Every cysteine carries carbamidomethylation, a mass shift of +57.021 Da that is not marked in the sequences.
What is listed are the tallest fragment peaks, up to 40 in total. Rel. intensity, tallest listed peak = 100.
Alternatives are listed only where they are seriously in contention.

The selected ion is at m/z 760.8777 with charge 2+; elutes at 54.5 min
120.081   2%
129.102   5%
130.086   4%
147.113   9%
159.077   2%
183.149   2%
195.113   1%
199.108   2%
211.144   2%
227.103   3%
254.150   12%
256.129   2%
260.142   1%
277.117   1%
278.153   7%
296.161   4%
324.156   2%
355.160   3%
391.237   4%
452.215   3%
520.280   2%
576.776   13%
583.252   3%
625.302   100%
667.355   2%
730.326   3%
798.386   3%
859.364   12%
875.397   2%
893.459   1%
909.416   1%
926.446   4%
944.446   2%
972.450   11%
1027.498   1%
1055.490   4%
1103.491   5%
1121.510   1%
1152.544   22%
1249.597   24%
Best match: ASLPPEQMFELMK, high
Modifications: none
Elemental formula: C68H109N15O20S2
Calculated mass: 1519.7415 Da
Residues whose order the peaks leave open: A1-S2
Assignments: F immonium at 120.081 | y1-18 at 129.102 | y1-17 at 130.086 | y1 at 147.113 | b2 at 159.077 | int LP-28 at 183.149 | int PP at 195.113 | int PE-28 at 199.108 | int LP at 211.144 | int PE at 227.103 | b3-18 at 254.150 | y2-18 at 260.142 | int FE at 277.117 | y2 at 278.153 | int PPE at 324.156 | int PEQ at 355.160 | y3 at 391.237 | int PPEQ at 452.215 | y4 at 520.280 | y9^2+ at 576.776 | int PPEQM at 583.252 | y10^2+ at 625.302 | y5 at 667.355 | int PPEQMF at 730.326 | y6 at 798.386 | y7-17 at 909.416 | y7 at 926.446 | y8 at 1055.490 | y9 at 1152.544 | y10 at 1249.597

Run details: The sample was prepared from Homo sapiens. Fragmentation was carried out by HCD.